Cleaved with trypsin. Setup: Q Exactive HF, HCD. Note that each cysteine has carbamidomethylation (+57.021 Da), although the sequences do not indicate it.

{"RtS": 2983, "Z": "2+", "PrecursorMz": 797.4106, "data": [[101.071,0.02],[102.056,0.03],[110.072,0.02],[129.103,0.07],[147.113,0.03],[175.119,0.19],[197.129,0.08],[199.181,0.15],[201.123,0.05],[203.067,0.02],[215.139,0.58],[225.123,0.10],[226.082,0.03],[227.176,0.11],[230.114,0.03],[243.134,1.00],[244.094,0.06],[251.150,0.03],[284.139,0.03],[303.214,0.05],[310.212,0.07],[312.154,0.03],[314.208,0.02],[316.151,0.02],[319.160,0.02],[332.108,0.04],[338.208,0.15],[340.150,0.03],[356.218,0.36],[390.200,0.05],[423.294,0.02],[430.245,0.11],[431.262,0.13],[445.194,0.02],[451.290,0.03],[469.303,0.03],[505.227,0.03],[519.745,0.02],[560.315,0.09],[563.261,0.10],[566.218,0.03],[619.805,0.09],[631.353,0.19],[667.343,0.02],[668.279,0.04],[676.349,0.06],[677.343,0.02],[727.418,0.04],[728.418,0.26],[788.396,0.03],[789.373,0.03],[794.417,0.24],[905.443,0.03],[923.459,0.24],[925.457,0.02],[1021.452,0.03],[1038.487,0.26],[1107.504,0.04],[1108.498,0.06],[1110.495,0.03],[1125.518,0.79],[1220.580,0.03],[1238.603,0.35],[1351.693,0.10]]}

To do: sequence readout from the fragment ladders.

Neutral precursor mass: 1592.807 Da, from m/z 797.4106 at charge 2+.

y series, read from the C-terminus, starting from water plus a proton (19.018):
y1 175.119: +156.101 = R
y2 303.214: +128.095 = K
y4 560.315: +257.101 = a gap, perhaps A + W, or C(+57.02) + P, or E + Q
y5 631.353: +71.038 = A
y6 794.417: +163.064 = Y
y7 923.459: +129.042 = E
y8 1038.487: +115.028 = D
y9 1125.518: +87.031 = S
y10 1238.603: +113.085 = L/I
y11 1351.693: +113.090 = L/I
From the last y ion to the intact peptide (MH+): 242.12 = a gap, perhaps E + L/I, or K + N, or N + Q

b ladder as read from the N-terminus, with a proton (1.007) as the base:
b2 243.134: +242.127 = a gap, perhaps E + L/I, or K + N
b3 356.218: +113.084 = L/I
b4 469.303: +113.085 = L/I

Result: <gap 242.127>LLSDEYA<gap 257.101>KR, incomplete where a mass is shown. Leu and Ile weigh the same, so both are written L.

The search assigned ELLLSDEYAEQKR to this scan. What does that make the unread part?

Gap 242.127 -> EL (242.127)
Gap 257.101 -> EQ (257.101)
The peptide's calculated mass is 1592.805 Da.

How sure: 99%
Peak annotations: 175.119 is y1 | 303.214 is y2 | 560.315 is y4 | 631.353 is y5 | 794.417 is y6 | 923.459 is y7 | 1038.487 is y8 | 519.745 is y8 2+ | 1125.518 is y9 | 563.261 is y9 2+ | 1238.603 is y10 | 619.805 is y10 2+ | 1351.693 is y11 | 676.349 is y11 2+ | 243.134 is b2 | 356.218 is b3 | 469.303 is b4 | 905.443 is y7-H2O | 1021.452 is y8-NH3 | 1107.504 is y9-H2O | 1108.498 is y9-NH3 | 667.343 is y11-H2O 2+ | 225.123 is b2-H2O | 338.208 is b3-H2O | 451.290 is b4-H2O | 102.056 is a1 | 215.139 is a2 | 199.181 is int LL-CO | 201.123 is int LS | 203.067 is int SD | 227.176 is int LL | 314.208 is int LLS | 316.151 is int LSD | 332.108 is int SDE | 445.194 is int LSDE | 101.071 is Imm-Q